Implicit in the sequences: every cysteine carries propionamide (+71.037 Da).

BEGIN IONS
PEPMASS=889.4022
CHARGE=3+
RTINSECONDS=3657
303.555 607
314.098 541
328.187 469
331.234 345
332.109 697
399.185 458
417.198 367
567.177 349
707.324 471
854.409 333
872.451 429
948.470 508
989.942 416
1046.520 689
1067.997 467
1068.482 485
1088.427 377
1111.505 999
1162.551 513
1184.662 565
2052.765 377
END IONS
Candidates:
1) ESDISGVDNNDKTEDVDIEEMALK [good]
PTMs: none | Matched intensity: 47% | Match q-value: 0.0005 | Protein: O-phosphoseryl-tRNA(Sec) selenium transferase (SEPSECS, E1BPY3) | Position in protein: 550-573 | Measured neutral mass: 2665.185 Da
Fragment ions:
mz,ion
331.234,y3 +ALK
948.470,y8
1162.551,y10 +DV
989.942,y17 2+
1067.997,y19 2+ +GV
1111.505,y20 2+ +S
332.109,b3 +ESD
314.098,b3-H2O
328.187,int VDI

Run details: organism=Bos taurus. Sample conditions: strain: German Holstein; material: kidney cortex and medulla; medium: total mixed ration, 15% crude protein. Proteolytic enzyme: trypsin. Which instrument? Q Exactive HF.